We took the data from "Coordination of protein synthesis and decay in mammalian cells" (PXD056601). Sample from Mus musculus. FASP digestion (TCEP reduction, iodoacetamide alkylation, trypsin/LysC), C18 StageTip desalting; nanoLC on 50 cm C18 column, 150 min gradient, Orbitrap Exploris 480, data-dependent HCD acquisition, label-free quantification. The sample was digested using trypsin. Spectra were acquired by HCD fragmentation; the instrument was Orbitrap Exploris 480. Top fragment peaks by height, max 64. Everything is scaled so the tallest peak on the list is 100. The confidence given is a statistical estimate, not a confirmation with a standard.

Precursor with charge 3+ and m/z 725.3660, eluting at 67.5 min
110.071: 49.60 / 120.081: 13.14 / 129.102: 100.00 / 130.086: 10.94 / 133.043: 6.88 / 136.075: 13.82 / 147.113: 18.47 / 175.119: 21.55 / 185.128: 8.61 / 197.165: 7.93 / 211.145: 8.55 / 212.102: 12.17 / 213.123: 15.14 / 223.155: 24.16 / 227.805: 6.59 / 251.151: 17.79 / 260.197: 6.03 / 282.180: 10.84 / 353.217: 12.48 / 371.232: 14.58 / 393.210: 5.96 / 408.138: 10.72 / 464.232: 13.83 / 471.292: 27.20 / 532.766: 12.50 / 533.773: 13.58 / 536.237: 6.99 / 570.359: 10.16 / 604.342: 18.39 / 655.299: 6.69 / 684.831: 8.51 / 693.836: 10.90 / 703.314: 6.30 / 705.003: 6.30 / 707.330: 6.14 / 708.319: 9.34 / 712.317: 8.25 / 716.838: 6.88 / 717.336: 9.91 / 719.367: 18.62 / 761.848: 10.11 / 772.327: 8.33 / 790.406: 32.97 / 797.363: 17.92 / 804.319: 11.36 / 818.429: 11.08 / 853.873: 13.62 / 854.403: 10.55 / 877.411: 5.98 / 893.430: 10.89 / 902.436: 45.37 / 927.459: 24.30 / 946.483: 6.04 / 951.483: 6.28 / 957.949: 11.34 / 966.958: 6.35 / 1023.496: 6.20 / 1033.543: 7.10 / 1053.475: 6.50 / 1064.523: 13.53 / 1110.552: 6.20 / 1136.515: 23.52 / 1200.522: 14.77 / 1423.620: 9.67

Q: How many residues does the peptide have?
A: It has 19 residues.

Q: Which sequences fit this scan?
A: KLEPLAVDEDHHADLTQSR (firm)

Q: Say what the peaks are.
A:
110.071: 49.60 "imm. H" / 120.081: 13.14 "unknown" / 129.102: 100.00 "unknown" / 130.086: 10.94 "unknown" / 133.043: 6.88 "unknown" / 136.075: 13.82 "unknown" / 147.113: 18.47 "unknown" / 175.119: 21.55 "y1" / 185.128: 8.61 "int. LA" / 197.165: 7.93 "unknown" / 211.145: 8.55 "int. PL" / 212.102: 12.17 "unknown" / 213.123: 15.14 "unknown" / 223.155: 24.16 "unknown" / 227.805: 6.59 "unknown" / 251.151: 17.79 "unknown" / 260.197: 6.03 "unknown" / 282.180: 10.84 "b5-H2O++" / 353.217: 12.48 "b3-H2O" / 371.232: 14.58 "b3" / 393.210: 5.96 "unknown" / 408.138: 10.72 "unknown" / 464.232: 13.83 "y8++" / 471.292: 27.20 "unknown" / 532.766: 12.50 "y9++" / 533.773: 13.58 "unknown" / 536.237: 6.99 "unknown" / 570.359: 10.16 "unknown" / 604.342: 18.39 "y5" / 655.299: 6.69 "unknown" / 684.831: 8.51 "unknown" / 693.836: 10.90 "unknown" / 703.314: 6.30 "y12-H2O++" / 705.003: 6.30 "unknown" / 707.330: 6.14 "unknown" / 708.319: 9.34 "unknown" / 712.317: 8.25 "y12++" / 716.838: 6.88 "unknown" / 717.336: 9.91 "unknown" / 719.367: 18.62 "y6" / 761.848: 10.11 "y13++" / 772.327: 8.33 "unknown" / 790.406: 32.97 "y7" / 797.363: 17.92 "y14++" / 804.319: 11.36 "unknown" / 818.429: 11.08 "unknown" / 853.873: 13.62 "unknown" / 854.403: 10.55 "unknown" / 877.411: 5.98 "unknown" / 893.430: 10.89 "y16-H2O++" / 902.436: 45.37 "y16++" / 927.459: 24.30 "y8" / 946.483: 6.04 "unknown" / 951.483: 6.28 "unknown" / 957.949: 11.34 "y17-H2O++" / 966.958: 6.35 "y17++" / 1023.496: 6.20 "y18++" / 1033.543: 7.10 "unknown" / 1053.475: 6.50 "unknown" / 1064.523: 13.53 "y9" / 1110.552: 6.20 "unknown" / 1136.515: 23.52 "unknown" / 1200.522: 14.77 "unknown" / 1423.620: 9.67 "y12"